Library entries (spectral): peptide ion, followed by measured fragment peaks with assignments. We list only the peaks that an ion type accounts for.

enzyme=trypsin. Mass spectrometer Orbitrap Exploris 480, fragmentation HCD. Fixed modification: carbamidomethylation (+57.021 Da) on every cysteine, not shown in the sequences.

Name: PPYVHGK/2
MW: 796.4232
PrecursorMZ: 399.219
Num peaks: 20
129.102 20 y1-H2O
130.086 8 y1-NH3
136.076 8 imm(Y)
147.113 9 y1
195.088 12 internal HG
204.134 24 y2
233.128 14 internal PY-CO
237.133 23 internal VH
261.123 18 internal PY
323.182 9 y3-H2O
341.193 58 y3
350.692 58 y6^2
360.192 9 internal PYV
440.261 22 y4
457.246 14 b4
497.250 20 internal PYVH
554.273 8 internal PYVHG
594.299 7 b5
603.323 30 y5
700.378 100 y6
Assignment confidence: 99%

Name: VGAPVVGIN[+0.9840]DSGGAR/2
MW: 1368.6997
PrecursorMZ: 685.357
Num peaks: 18
129.102 48 a2
157.097 18 b2
175.119 13 y1
228.135 10 b3
296.197 16 internal PVV
325.186 29 b4
353.219 14 internal PVVG
396.261 11 a5
424.255 26 b5
447.231 24 y5
562.254 24 y6
571.793 26 y12^2
677.285 52 y7
790.370 17 y8
847.390 100 y9
946.459 82 y10
1045.526 17 y11
1142.580 22 y12
Assignment confidence: 99%

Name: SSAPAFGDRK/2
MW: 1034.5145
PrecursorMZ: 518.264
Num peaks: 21
120.081 4 imm(F)
129.102 46 y1-H2O
130.087 7 y1-NH3
141.103 28 internal AP-CO
147.077 10 a2
147.113 9 y1
157.061 39 b2-H2O
169.097 35 internal AP
175.072 17 b2
228.098 35 b3-H2O
240.134 14 internal APA
303.214 13 y2
347.185 5 y6^2
395.714 100 y7^2
431.233 18 y8^2
475.262 22 y4
622.331 57 y5
693.368 50 y6
773.399 5 y7-NH3
790.420 94 y7
861.457 10 y8
Assignment confidence: 99%